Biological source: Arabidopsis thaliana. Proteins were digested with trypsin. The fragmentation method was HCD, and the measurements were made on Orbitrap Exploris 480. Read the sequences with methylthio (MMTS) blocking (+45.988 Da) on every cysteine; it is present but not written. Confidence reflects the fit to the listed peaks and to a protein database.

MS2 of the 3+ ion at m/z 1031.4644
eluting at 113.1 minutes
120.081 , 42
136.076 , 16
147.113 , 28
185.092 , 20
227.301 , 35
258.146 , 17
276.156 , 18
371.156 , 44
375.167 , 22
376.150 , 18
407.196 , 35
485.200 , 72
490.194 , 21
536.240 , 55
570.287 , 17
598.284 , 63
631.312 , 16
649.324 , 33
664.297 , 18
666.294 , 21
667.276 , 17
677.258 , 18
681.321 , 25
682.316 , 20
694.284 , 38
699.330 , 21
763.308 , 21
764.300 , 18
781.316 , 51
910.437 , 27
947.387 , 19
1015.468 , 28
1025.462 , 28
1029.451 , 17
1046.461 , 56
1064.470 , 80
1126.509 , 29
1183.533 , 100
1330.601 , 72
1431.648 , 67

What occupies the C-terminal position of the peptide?
Lysine (K).

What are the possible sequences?
NPYDGFSPSVPSGENLTFGTDNFIEMEK (very high)

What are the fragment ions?
1183.533: y10; 1064.470: b10; 1330.601: y11; 485.200: PSGEN internal; 1431.648: y12; 598.284: PSGENL internal; 1046.461: b10-H2O; 536.240: y4; 781.316: b7; 371.156: PSGE internal; 120.081: F immonium; 694.284: b6; 407.196: y3; 649.324: y5; 1126.509: y9; 147.113: y1; 1025.462: y8; 910.437: y7; 375.167: b3; 490.194: b4; 666.294: a6; 763.308: b7-H2O; 185.092: SP internal; 947.387: b9-H2O; 376.150: PYD internal; 677.258: b6-NH3; 276.156: y2; 667.276: PYDGFS internal; 258.146: y2-H2O; 136.076: Y immonium; 631.312: y5-H2O

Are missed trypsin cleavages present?
No missed sites.

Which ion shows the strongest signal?
The identity of the m/z 1183.533 peak is y10: the last 10 residues (GTDNFIEMEK), charge 1+.